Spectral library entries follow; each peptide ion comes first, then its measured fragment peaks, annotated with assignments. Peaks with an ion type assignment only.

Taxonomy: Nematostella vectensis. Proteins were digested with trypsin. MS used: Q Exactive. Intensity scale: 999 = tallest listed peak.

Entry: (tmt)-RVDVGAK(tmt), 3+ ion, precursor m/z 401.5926
112.087	18	imm. R-NH3
224.159	21	y2++
230.169	243	intact tag
376.274	253	y1
386.270	108	b1
414.249	24	b6++
447.311	111	y2
457.343	44	a2
468.311	50	b2-NH3
504.333	330	y3
583.338	297	b3-NH3
600.364	999	b3
603.401	191	y4
682.408	20	b4-NH3
718.427	19	y5
739.427	43	b5-NH3
756.454	45	b5
Match confidence: firm, 99%

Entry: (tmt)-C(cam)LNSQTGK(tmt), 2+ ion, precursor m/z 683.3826
230.169	999	intact tag
362.205	256	a1
376.274	149	y1
390.199	538	b1
433.296	275	y2
475.289	115	a2
503.284	205	b2
534.343	275	y3
589.331	41	a3
617.325	245	b3
645.376	43	y4-NH3
662.400	121	y4
674.376	123	precursor-H2O++
674.866	338	precursor-NH3++
676.362	63	a4
704.357	125	b4
749.432	245	y5
804.421	72	a5
814.406	35	b5-H2O
832.415	191	b5
846.448	27	y6-NH3
863.474	271	y6
905.471	40	a6
933.463	121	b6
976.559	199	y7
990.486	55	b7
Match confidence: firm, 99%

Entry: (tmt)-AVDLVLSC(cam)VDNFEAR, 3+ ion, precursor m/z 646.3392
102.055	48	imm. E
120.080	104	imm. F
133.043	159	imm. C(cam)
158.092	56	y1-NH3
175.118	260	y1
229.129	47	y2-NH3
230.076	36	int. DN
230.169	155	intact tag
232.110	77	int. C(cam)V-CO
246.155	288	y2
248.069	76	int. SC(cam)
260.106	33	int. C(cam)V
301.206	88	b1
375.198	59	y3
377.144	26	int. DNF
400.274	60	b2
515.301	832	b3
522.264	37	y4
600.391	39	a4
619.279	28	y5-NH3
628.384	999	b4
636.307	369	y5
699.456	70	a5
727.453	915	b5
751.334	377	y6
833.369	28	y7-NH3
840.534	91	b6
850.401	224	y7
909.553	61	b7-H2O
927.564	35	b7
993.407	36	y8-NH3
1010.430	201	y8
1079.448	27	y9-H2O
1097.464	317	y9
1192.530	24	y10-H2O
1210.544	100	y10
Match confidence: firm, 99%

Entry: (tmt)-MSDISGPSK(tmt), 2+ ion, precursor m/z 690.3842
230.169	999	intact tag
333.215	143	a1
361.209	213	b1
376.274	202	y1
420.247	28	a2
448.241	88	b2
463.306	31	y2
560.358	202	y3
563.268	826	b3
617.380	258	y4
648.355	33	a4
676.351	180	b4
681.376	111	precursor-H2O++
686.401	26	y5-H2O
704.411	350	y5
735.386	29	a5
763.383	162	b5
802.393	23	b6-H2O
817.494	350	y6
820.403	138	b6
932.522	81	y7
1004.490	48	b8
1019.554	182	y8
Match confidence: firm, 99%

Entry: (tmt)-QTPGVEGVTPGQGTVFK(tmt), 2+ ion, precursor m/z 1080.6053
120.081	62	imm. F
230.169	999	intact tag
330.232	164	a1
355.193	98	int. TPGV
358.228	559	b1
376.275	395	y1
383.192	47	int. PGVE
431.281	169	a2
459.275	676	b2
523.343	208	y2
528.332	67	a3
613.348	77	b4
622.412	103	y3
684.423	143	a5
712.414	93	b5
723.456	60	y4
780.481	160	y5
841.456	154	b6
851.467	57	y15++
898.481	101	b7
965.552	63	y7
969.552	99	a8
997.548	202	b8
1062.610	699	y8
1098.598	210	b9
1163.658	281	y9
1319.751	158	y11
1448.785	94	y12
1701.931	235	y15
Match confidence: firm, 99%

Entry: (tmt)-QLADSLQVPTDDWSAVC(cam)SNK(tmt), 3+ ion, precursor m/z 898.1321
101.071	199	imm. Q
133.043	91	imm. C(cam)
159.091	364	imm. W
171.112	82	int. AV
199.107	103	int. PT
230.169	689	intact tag
242.149	77	int. LQ
296.123	73	int. PTD-H2O
314.133	150	int. PTD
358.227	164	b1
369.192	57	y4++
376.274	373	y1
429.160	500	int. PTDD
471.312	177	b2
490.316	254	y2
542.349	157	b3
577.349	411	y3
615.239	99	int. PTDDW
657.376	317	b4
726.394	273	b5-H2O
737.379	850	y4
744.406	639	b5
829.495	86	a6
836.444	314	y5
839.475	95	b6-H2O
857.491	372	b6
907.483	269	y6
957.558	113	a7
985.548	999	b7
994.516	352	y7
1056.616	82	a8
1084.617	634	b8
1180.586	77	y8
1608.748	130	y12
Match confidence: good, 90%